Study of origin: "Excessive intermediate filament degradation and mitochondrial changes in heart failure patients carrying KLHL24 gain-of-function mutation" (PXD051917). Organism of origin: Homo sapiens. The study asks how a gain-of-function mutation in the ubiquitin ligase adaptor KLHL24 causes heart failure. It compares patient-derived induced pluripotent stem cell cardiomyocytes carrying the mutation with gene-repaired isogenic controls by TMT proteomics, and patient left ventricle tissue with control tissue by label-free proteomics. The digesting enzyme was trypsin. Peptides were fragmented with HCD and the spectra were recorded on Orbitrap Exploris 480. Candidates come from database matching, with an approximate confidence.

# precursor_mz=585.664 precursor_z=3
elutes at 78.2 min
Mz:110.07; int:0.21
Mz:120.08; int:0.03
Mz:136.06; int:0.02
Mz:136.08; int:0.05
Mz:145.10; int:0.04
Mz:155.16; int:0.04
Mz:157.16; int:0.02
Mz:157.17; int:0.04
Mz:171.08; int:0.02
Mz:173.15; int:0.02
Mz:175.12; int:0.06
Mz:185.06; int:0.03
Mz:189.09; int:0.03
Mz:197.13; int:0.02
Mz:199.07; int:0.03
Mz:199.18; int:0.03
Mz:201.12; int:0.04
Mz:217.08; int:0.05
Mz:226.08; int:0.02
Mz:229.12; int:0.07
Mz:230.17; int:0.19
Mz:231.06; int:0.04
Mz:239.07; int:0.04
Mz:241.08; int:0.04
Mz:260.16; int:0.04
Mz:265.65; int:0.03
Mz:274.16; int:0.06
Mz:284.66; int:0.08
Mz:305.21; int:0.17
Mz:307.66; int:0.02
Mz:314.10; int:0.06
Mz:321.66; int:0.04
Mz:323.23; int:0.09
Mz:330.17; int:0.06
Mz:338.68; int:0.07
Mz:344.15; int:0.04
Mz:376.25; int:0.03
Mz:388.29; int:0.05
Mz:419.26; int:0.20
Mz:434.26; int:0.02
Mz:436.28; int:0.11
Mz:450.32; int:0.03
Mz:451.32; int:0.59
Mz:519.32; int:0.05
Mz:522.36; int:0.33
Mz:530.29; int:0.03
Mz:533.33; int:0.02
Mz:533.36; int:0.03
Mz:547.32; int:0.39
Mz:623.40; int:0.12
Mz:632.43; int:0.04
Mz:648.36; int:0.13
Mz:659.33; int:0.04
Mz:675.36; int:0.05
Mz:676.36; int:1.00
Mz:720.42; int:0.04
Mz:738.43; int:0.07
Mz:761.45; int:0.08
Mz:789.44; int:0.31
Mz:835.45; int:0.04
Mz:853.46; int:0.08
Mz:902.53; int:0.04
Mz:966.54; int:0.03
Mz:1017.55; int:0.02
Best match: [+304.2071]-NQEILDDTAK[+304.2071]
Reliability: 99%
PTMs: a TMTpro tag on the N-terminus and a TMTpro tag on K10; Formula: C63[13C]14H129N15[15N]4O26; Intensity explained: 68%; Source protein: Transport and Golgi organization protein 1 homolog (MIA3, Q5JRA6); Organism: Homo sapiens; Order not fixed by the main ion series: none
Peak identities: y1 451.32 | y2 522.36 | y3 623.40 | y4 738.43 | y5 853.46 | y6 966.54 | b1 419.26 | b2 547.32 | b3 676.36 | b4 789.44 | b5 902.53 | b6 1017.55 | y4-H2O 720.42 | y5-H2O 835.45 | b2-NH3 530.29 | b3-NH3 659.33 | a2 519.32 | a3 648.36 | a4 761.45 | int(DT-CO) 189.09 | int(DT-H2O) 199.07 | int(LD-CO) 201.12 | int(DT) 217.08 | int(LD) 229.12 | int(DD) 231.06 | int(LDD) 344.15 | tag ion 305.21